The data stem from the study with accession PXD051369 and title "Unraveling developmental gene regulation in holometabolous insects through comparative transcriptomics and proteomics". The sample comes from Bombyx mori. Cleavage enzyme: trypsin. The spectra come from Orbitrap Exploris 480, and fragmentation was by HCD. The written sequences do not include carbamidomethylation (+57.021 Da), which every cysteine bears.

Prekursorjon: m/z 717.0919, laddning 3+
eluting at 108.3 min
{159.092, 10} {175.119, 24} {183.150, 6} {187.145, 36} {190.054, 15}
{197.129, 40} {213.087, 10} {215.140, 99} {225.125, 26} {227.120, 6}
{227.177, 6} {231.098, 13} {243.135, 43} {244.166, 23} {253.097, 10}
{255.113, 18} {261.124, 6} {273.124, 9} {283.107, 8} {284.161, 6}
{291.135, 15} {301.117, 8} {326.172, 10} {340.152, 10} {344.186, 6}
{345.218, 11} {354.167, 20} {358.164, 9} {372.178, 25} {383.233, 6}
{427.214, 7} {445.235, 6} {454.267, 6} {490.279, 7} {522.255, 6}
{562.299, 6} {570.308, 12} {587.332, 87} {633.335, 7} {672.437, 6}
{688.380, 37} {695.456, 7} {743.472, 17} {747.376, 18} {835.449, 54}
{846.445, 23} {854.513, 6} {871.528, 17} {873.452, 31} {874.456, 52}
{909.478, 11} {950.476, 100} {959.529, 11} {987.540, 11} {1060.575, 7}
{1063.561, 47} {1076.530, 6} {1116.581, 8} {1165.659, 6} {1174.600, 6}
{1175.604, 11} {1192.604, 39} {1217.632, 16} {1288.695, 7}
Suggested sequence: KIPSVVALENNLQATLLTPK (highly likely)
Modifications: none | Chemical formula: C97H169N25O29 | Monoisotopic mass: 2148.2518 Da | Share of listed intensity explained: 8% | Cleavages seen: 7 of 19 | Measured neutral mass: 2148.254 Da
Explained peaks: y2 (244.17), y8 (871.53), y7 (743.47), y3 (345.22), b7 (695.46), b11 (1165.66), y6 (672.44), y8-17 (854.51)
Another precursor seems to contribute: EIEIDFTPPFAR (2+, m/z 717.87): y1 (175.12), b2 (243.14), b3 (372.18), y4 (490.28), y5 (587.33), y6 (688.38), y7 (835.45), y8 (950.48), y9 (1063.56), y10 (1192.60)